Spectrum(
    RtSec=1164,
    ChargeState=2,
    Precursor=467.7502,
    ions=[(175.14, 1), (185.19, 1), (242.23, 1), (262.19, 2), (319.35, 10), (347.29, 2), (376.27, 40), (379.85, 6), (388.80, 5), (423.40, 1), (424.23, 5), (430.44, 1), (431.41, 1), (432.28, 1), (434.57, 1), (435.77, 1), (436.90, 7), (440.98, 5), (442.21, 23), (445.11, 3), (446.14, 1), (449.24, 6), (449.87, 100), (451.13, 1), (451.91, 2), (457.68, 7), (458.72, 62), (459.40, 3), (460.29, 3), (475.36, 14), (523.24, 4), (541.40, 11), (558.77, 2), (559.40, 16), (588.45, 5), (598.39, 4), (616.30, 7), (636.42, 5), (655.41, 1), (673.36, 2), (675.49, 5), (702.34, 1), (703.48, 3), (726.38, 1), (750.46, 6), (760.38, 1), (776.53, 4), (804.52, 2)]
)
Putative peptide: GTTSLVGGSR
Chance of being right: 99%
Mods: none
Monoisotopic mass: 933.4880 Da
Mass error: -2.3 ppm
Bond coverage: 6 of 9
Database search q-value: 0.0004
Order not shown by the fragments: G1-T2, S4-L5, S9-R10
Annotated peaks: 262.19 is y2; 319.35 is y3; 376.27 is y4; 475.36 is y5; 675.49 is y7; 776.53 is y8; 388.80 is y8++; 460.29 is b5; 559.40 is b6; 616.30 is b7; 379.85 is y8-H2O++; 442.21 is b5-H2O; 541.40 is b6-H2O; 598.39 is b7-H2O; 458.72 is prec-H2O++

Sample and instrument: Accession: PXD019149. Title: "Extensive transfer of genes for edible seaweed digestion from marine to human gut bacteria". The material is from Bacteroides thetaiotaomicron. The sample: strain: 3731. Cleavage enzyme: trypsin. Instrument: LTQ Orbitrap Classic; fragmentation: CID. Fragments were measured at unit resolution, so match them within 0.5 m/z.